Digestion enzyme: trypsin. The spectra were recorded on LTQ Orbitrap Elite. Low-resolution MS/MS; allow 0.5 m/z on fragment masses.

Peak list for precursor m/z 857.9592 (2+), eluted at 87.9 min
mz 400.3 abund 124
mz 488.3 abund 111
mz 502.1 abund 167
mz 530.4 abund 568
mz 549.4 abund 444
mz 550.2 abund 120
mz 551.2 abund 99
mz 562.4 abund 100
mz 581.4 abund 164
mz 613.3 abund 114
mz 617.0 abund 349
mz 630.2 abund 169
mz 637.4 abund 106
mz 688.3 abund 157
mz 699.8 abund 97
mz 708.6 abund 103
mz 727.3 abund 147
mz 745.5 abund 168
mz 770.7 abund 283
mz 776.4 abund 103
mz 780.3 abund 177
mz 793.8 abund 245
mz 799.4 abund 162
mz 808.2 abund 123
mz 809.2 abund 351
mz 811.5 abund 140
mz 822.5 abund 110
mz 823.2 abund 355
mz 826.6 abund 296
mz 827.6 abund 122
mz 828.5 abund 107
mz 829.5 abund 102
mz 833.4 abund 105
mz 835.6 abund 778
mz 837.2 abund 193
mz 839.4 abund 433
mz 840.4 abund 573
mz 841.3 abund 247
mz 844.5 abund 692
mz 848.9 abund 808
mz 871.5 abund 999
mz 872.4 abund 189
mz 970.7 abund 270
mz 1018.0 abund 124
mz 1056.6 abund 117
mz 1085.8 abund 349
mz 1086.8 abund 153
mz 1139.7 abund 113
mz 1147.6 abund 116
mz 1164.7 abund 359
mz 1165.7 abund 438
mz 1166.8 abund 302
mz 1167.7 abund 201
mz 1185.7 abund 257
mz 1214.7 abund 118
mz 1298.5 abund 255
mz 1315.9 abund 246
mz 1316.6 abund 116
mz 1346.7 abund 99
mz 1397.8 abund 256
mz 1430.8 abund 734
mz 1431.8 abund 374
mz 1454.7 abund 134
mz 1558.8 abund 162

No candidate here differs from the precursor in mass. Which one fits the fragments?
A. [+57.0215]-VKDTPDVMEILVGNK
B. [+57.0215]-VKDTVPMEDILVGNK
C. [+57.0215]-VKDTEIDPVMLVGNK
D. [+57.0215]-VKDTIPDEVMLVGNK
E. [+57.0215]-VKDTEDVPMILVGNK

Choice E ([+57.0215]-VKDTEDVPMILVGNK). Totals of matched b and y ions: 13 for A, 13 for B, 14 for C, 14 for D and 18 for E.

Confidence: highly likely
Other possibilities: VK[+57.0215]DTEDVPMILVGNK - less likely
Ions assigned for the first candidate: y5 at 530.4; y8 +PMI at 871.5; y9 +V at 970.7; y10 +D at 1085.8; y11 +E at 1214.7; y12 +T at 1315.9; y13 +D at 1430.8; y14 +K at 1558.8; b3 +[+57.0215]-VKD at 400.3; b5 +TE at 630.2; b6 +D at 745.5; b7 +V at 844.5; b10 +PMI at 1185.7; b12 +LV at 1397.8; b13 +G at 1454.7; b5-NH3 at 613.3; b6-H2O at 727.3; precursor-H2O++ at 848.9; y8 iso1 at 872.4; y10 iso1 at 1086.8; y13 iso1 at 1431.8